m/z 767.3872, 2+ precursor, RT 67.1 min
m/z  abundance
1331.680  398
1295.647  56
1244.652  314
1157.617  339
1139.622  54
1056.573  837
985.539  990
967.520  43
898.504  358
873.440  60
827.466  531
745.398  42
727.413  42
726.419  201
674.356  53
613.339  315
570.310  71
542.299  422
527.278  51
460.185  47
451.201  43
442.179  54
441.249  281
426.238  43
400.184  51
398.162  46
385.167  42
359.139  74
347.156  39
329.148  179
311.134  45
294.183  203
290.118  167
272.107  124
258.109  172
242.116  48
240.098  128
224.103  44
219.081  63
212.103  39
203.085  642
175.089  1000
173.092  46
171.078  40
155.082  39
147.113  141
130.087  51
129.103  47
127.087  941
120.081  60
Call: AMSSTASATLATFFK (near certain)
Calculated monoisotopic mass: 1532.7545 Da; Explained intensity: 78%; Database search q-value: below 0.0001; Observed mass: 1532.760 Da; Order not fixed by the main ion series: A1-M2
Fragment matches:
a2	175.089
y9	985.539
y10	1056.573
b2	203.085
y7	827.466
y4	542.299
y13	1331.680
y8	898.504
y11	1157.617
y5	613.339
y12	1244.652
y3	441.249
y2	294.183
y6	726.419
b3	290.118
y1	147.113
b3-H2O	272.107
b4-H2O	359.139
y11-H2O^2	570.310
int MS	219.081
imm F	120.081
y11-H2O	1139.622
y1-NH3	130.087
b5-H2O	460.185
y1-H2O	129.103
int TA	173.092
y9-H2O	967.520
int SSTA	347.156
int TA-H2O	155.082

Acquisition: Biological source: Brucella abortus. Conditions of this sample: strain: 104-M; material: cells. Digestion protease: trypsin. Mass spectrometer used: Q Exactive.